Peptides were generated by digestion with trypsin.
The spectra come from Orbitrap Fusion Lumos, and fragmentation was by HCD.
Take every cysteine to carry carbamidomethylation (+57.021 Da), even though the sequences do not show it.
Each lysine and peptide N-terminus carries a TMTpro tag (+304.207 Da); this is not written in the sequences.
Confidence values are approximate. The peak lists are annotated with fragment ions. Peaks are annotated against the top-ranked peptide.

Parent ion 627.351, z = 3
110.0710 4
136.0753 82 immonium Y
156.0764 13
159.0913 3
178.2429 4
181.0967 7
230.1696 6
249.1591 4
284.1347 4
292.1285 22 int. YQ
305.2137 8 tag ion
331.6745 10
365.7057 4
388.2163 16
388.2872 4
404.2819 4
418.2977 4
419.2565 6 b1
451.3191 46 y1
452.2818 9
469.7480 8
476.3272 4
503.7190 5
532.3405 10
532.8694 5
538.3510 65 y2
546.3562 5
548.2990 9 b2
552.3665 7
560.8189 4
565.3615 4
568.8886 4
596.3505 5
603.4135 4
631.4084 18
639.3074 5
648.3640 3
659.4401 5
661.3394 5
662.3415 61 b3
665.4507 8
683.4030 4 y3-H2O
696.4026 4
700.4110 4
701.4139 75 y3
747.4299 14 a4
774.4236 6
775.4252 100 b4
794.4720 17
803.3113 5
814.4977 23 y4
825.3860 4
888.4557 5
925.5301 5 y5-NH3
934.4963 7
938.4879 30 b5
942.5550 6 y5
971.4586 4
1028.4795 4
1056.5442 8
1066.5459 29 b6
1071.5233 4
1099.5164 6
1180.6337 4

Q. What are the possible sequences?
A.
* NENIYQIYSK 99%

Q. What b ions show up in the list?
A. b1, b2, b3, b4, b5 and b6.